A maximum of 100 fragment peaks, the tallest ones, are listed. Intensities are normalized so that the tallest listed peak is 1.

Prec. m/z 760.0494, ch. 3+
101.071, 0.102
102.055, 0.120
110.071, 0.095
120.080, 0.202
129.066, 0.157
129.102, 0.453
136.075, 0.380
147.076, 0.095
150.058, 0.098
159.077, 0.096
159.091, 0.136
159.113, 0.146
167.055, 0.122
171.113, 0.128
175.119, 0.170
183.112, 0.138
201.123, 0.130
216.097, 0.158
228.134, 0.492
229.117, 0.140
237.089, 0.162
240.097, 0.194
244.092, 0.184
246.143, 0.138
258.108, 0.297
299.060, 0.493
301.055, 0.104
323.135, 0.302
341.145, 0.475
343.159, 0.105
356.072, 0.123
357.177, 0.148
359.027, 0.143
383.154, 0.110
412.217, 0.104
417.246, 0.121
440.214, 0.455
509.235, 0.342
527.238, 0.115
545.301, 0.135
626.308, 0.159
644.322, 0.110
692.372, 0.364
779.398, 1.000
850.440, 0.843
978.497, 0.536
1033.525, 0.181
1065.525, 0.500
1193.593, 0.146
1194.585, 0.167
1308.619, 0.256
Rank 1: EQTVSVVNLDQSQASFQLER
Est. probability: 0.99
PTMs: none
Calculated mass: 2277.1237 Da
Mass error: +1.2 ppm
Intensity explained: 65%
Bond coverage: 12 of 19
Source protein: ABC-2 type transporter transmembrane domain-containing protein (VC_1609, Q9KRM7)
Position in protein: 72-91
Species: Vibrio cholerae
Ions assigned:
101.071	imm Q
102.055	a1
120.080	imm F
159.077	internal-AS
175.119	y1
183.112	internal-TV-18
201.123	internal-TV
216.097	internal-QS
228.134	internal-NL
229.117	internal-LD
240.097	b2-18
244.092	internal-DQ
258.108	b2
341.145	b3-18
343.159	internal-NLD
357.177	internal-LDQ
417.246	y3
440.214	b4-18
527.238	b5-18
545.301	y4
626.308	b6-18
644.322	b6
692.372	y5
779.398	y6
850.440	y7
978.497	y8
1065.525	y9
1193.593	y10
1308.619	y11

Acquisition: Taxonomy: Vibrio cholerae O1 biovar El Tor str. N16961. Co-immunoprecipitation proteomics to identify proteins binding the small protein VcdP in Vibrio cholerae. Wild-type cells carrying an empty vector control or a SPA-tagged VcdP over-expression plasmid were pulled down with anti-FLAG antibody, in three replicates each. Sample conditions: material: cell lysate immunoprecipitate; genotype: wild type with SPA-tagged vcdP over-expression plasmid; treatment: anti-FLAG pull-down; medium: LB; time: mid-log phase. Proteins were subjected to digestion with trypsin. Instrument = Q Exactive Plus; fragmentation = HCD.